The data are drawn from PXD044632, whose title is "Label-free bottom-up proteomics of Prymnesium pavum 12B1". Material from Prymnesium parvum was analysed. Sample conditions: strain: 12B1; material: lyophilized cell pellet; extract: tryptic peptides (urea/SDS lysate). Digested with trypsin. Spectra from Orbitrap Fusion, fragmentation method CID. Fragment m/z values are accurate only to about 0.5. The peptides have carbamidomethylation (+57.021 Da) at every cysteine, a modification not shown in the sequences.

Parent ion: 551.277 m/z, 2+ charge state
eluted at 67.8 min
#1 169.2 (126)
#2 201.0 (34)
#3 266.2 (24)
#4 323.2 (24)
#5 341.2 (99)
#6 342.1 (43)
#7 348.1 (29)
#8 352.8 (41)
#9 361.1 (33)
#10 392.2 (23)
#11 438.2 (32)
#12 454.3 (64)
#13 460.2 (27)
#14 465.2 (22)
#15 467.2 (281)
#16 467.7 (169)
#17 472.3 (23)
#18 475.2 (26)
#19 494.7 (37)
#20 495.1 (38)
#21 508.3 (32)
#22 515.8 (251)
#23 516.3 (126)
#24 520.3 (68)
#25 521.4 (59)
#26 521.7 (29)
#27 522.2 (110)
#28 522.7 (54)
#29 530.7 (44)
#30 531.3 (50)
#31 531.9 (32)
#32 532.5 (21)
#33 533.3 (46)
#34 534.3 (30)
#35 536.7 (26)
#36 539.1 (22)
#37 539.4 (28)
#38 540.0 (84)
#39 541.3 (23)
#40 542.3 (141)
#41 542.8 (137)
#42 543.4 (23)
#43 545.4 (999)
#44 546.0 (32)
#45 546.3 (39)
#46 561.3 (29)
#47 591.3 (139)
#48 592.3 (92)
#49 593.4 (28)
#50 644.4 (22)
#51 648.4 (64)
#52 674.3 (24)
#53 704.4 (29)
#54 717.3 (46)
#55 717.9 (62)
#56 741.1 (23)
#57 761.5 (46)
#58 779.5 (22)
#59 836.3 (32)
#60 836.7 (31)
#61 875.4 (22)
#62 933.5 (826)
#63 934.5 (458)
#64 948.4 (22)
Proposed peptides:
1. APPGMSTVWR [0.99]
Modifications: none; Molecular formula: C49H76N14O13S; Theoretical neutral mass: 1100.5437 Da; Share of listed intensity explained: 42%; Cleavages seen: 8 of 9; Source protein: PSI-F (AB1Y20_009703, A0AB34K2W1); Organism: Prymnesium parvum; Order not shown by the fragments: W9-R10
Fragment assignments:
* 169.2 = b2
* 266.2 = b3
* 323.2 = b4
* 361.1 = y2
* 454.3 = b5
* 460.2 = y3
* 467.2 = y8^2
* 515.8 = y9^2
* 541.3 = b6
* 542.3 = p-H2O^2
* 561.3 = y4
* 648.4 = y5
* 779.5 = y6
* 836.3 = y7
* 933.5 = y8
* 934.5 = y8 M+1